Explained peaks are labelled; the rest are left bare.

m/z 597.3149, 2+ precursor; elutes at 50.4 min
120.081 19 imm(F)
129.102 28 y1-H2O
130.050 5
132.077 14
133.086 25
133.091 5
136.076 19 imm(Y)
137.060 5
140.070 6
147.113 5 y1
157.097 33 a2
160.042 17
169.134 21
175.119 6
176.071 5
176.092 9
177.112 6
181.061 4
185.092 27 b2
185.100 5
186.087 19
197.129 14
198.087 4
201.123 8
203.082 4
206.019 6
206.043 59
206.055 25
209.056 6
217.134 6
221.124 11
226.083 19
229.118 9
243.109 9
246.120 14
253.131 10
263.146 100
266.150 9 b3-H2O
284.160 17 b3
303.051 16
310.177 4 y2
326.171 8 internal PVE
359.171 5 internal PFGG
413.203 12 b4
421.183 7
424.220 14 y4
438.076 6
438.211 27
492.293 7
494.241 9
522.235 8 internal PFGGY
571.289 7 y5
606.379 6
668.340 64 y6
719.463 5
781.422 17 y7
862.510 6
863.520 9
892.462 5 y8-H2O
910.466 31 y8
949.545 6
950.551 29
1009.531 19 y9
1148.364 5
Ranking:
#1 SPVELPFGGYK (confidence 99%)
Modifications: none; Formula: C57H84N12O16; Bonds covered: 8 of 10; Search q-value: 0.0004; Organism: Homo sapiens; Neutral mass: 1192.615 Da; Termini: one end was not made by the enzyme; Residues the ladder does not order: S1-P2

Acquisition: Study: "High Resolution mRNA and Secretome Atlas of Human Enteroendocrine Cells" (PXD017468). The sample was prepared from Homo sapiens. Sample details: material: organoid conditioned medium; treatment: forskolin; dose: 10 µM; time: 24 h secretion after 5 days differentiation; extract: 10 kDa filtrate, endogenous peptides. Digested with trypsin. Instrument used: Q Exactive HF. Fragmentation used: HCD.